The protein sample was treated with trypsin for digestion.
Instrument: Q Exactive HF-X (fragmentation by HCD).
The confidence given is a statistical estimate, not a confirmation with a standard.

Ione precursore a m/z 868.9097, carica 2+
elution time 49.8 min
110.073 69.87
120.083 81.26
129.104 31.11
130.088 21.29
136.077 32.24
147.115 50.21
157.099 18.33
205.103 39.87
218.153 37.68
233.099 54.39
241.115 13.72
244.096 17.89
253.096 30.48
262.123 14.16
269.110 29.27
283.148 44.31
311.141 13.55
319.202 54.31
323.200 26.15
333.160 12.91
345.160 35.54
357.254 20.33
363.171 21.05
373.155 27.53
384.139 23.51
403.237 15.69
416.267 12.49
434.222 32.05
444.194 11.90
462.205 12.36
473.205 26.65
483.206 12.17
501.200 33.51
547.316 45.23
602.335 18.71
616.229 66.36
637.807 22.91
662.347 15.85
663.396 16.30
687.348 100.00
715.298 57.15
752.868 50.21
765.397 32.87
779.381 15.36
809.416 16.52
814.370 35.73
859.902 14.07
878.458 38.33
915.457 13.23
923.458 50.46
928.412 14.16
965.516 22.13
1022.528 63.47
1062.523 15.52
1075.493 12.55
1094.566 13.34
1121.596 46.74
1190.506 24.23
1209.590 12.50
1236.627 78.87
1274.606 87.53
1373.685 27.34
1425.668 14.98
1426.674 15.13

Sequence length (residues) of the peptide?
Number of residues: 15.

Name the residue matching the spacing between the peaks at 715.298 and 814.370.
A difference of 99.072 is observed; it matches valine (V), residue mass 99.068.

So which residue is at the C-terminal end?
That is lysine (K).

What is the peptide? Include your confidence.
{"TMMHDVVNFDLDTAK": "90%"}

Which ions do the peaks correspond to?
imm H at 110.073; imm F at 120.083; y1-H2O at 129.104; y1-NH3 at 130.088; y1 at 147.115; a2 at 205.103; y2 at 218.153; b2 at 233.099; int MH-CO at 241.115; int HD at 253.096; int NF at 262.123; int MH at 269.110; y3 at 319.202; int MHD at 384.139; a4 at 473.205; int MHDV at 483.206; b4 at 501.200; y5 at 547.316; b5 at 616.229; y6 at 662.347; y12²⁺ at 687.348; b6 at 715.298; y13²⁺ at 752.868; y7 at 809.416; b7 at 814.370; precursor-H2O²⁺ at 859.902; y8 at 923.458; b8 at 928.412; y9 at 1022.528; b9 at 1075.493; y10 at 1121.596; b10 at 1190.506; y11 at 1236.627; y12 at 1373.685

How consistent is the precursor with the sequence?
The calculated m/z comes out at 868.9027, for an error of +8.0 ppm.

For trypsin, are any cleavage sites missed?
Zero missed sites.

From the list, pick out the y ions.
y1, y2, y3, y5, y6, y7, y8, y9, y10, y11, y12 and y13.